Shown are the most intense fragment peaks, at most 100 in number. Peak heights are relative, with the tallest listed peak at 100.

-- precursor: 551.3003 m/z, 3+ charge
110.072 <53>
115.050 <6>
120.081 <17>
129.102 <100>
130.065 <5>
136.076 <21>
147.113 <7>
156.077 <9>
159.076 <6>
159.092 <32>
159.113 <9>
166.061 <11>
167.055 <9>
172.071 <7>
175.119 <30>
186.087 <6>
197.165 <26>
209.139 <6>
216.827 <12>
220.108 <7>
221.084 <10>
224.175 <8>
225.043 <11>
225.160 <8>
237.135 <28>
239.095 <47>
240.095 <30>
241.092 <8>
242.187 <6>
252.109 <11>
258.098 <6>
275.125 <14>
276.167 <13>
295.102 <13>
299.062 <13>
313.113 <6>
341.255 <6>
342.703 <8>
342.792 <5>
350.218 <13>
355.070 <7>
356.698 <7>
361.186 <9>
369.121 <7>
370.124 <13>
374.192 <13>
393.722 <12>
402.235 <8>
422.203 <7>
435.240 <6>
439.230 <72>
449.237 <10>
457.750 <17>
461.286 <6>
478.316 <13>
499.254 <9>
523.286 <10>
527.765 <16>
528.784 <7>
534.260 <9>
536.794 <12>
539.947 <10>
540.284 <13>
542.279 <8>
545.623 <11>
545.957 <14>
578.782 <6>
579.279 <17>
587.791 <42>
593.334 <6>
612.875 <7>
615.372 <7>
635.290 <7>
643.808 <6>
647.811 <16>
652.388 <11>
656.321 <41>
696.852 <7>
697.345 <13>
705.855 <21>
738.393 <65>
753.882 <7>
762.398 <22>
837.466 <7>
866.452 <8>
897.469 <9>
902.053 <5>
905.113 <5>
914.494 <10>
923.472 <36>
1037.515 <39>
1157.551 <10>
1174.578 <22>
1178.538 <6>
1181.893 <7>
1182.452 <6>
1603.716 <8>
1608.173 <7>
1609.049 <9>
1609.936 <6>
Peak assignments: y1 +R = 175.12; y2 +T = 276.17; y3 +Y = 439.23; y5 +WI = 738.39; y6 +Q = 866.45; y7 +G = 923.47; y8 +N = 1037.52; y9 +H = 1174.58; y9^2 = 587.79; y10^2 +H = 656.32; y11^2 +V = 705.86; y12^2 +I = 762.40; b2 +KI = 242.19; b3 +V = 341.26; b4 +H = 478.32; b5 +H = 615.37; b7^2 +NG = 393.72; b8 +Q = 914.49; b8^2 = 457.75; y3-NH3 = 422.20; y5-NH3^2 = 361.19; y9-NH3 = 1157.55; y9-H2O^2 = 578.78; y9-NH3^2 = 579.28; y10-NH3^2 = 647.81; y11-H2O^2 = 696.85; y11-NH3^2 = 697.35; y12-NH3^2 = 753.88; b2-H2O = 224.18; b2-NH3 = 225.16; b4-NH3 = 461.29; b6-NH3^2 = 356.70; b8-NH3 = 897.47; b8-NH3^2 = 449.24; b9-NH3^2 = 542.28; precursor-NH3^3 = 545.62; internal NG = 172.07; internal GQ = 186.09; internal VH-CO = 209.14; internal VH = 237.14; internal HN = 252.11; internal HH = 275.13; internal IVH = 350.22; internal VHH = 374.19; imm(H) = 110.07; imm(Y) = 136.08; imm(W) = 159.09; precursor-NH3^3 isotope = 545.96
Peptide candidates:
- KIVHHNGQWIYTR (almost certain, 99%)
Modifications: none
Chemical formula: C76H114N24O18
Calculated mass: 1650.8743 Da
Precursor error: +2.9 ppm
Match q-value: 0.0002
From protein: 40S ribosomal protein S25 (A0A0F7STQ1)
Taxon: Phaffia rhodozyma
Order not shown by the fragments: W9-I10

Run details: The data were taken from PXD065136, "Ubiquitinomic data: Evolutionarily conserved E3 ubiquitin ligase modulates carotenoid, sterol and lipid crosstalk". Sample source (organism): Phaffia rhodozyma. Peptides were produced with trypsin as the protease. Fragment spectra were generated by HCD and measured on Q Exactive HF-X.